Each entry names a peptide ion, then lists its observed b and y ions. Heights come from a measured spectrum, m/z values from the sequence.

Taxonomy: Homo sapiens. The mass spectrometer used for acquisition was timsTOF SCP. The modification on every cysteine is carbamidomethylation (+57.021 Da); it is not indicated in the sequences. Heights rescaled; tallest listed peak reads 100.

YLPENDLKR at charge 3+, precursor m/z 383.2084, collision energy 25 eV
208.653(100) "y3++" | 416.298(40) "y3" | 436.235(60) "y7++" | 531.325(60) "y4" | 645.368(50) "y5"
774.410(53) "y6" | 871.463(42) "y7"

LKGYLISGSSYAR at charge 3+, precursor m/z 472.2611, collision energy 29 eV
242.186(25) "b2" | 299.208(37) "b3" | 409.219(32) "y3" | 462.271(51) "b4" | 496.251(90) "y4"
575.355(30) "b5" | 583.283(40) "y5" | 640.305(48) "y6" | 651.346(17) "y12++" | 688.439(33) "b6"
727.337(100) "y7" | 832.493(17) "b8"

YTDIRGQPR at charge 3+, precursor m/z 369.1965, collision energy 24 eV
307.180(46) "y5++" | 363.722(64) "y6++" | 400.230(7) "y3" | 421.236(37) "y7++" | 457.252(27) "y4"
471.759(100) "y8++" | 613.353(22) "y5"

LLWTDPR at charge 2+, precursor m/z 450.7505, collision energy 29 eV
272.172(98) "y2" | 387.199(45) "y3" | 488.246(54) "y4" | 674.326(100) "y5" | 787.410(35) "y6"

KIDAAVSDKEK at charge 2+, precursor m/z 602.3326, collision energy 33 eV
276.155(37) "y2" | 357.213(100) "b3" | 404.250(49) "y3" | 428.250(55) "b4" | 499.287(38) "b5"
519.277(65) "y4" | 598.356(44) "b6" | 606.309(81) "y5" | 705.378(75) "y6" | 776.415(62) "y7"
800.415(33) "b8" | 847.452(58) "y8" | 928.510(26) "b9" | 962.479(99) "y9" | 1057.552(36) "b10"
1075.563(34) "y10"

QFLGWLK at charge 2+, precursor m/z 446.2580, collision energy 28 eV
260.197(36) "y2" | 446.276(35) "y3" | 503.298(100) "y4" | 616.382(51) "y5" | 763.450(55) "y6"